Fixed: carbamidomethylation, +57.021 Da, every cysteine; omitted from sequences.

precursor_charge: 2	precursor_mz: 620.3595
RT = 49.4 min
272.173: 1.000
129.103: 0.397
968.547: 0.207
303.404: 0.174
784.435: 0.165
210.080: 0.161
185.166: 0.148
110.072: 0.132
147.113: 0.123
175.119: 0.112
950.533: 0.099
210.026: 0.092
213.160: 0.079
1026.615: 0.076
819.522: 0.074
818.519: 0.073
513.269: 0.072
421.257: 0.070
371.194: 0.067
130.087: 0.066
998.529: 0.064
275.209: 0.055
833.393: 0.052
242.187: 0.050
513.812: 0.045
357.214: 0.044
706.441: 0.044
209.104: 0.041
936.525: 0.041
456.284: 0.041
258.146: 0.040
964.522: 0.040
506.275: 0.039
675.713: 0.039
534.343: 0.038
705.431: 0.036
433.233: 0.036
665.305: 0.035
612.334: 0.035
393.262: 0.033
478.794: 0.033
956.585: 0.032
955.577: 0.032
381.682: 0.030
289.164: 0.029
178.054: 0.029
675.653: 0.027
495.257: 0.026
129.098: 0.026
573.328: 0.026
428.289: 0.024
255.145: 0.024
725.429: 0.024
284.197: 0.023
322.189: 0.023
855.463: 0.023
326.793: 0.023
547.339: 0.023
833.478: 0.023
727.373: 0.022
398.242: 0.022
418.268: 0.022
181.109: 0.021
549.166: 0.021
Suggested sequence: LKDVPTAKDPR, probability 99%
Mass error: +5.0 ppm; Matched intensity: 40%; Bonds covered: 6 of 10; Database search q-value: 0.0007; Protein match: Glutamate dehydrogenase, mitochondrial (Gdh, P54385); Location: 46-56; Species: Drosophila melanogaster; Observed mass: 1238.704 Da; Order taken from the database: L1-K2, P5-A7, K8-D9
Annotation:
175.119	y1
242.187	b2
255.145	y2-NH3
272.173	y2
357.214	b3
398.242	int(PTAK)
428.289	a4
456.284	b4
513.269	int(PTAKD)
725.429	b7
784.435	y7
950.533	b9-H2O
968.547	b9
998.529	y9

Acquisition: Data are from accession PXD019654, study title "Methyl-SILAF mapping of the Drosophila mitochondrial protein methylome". The sample was sourced from Drosophila melanogaster. enzyme=trypsin. Fragmentation method: HCD.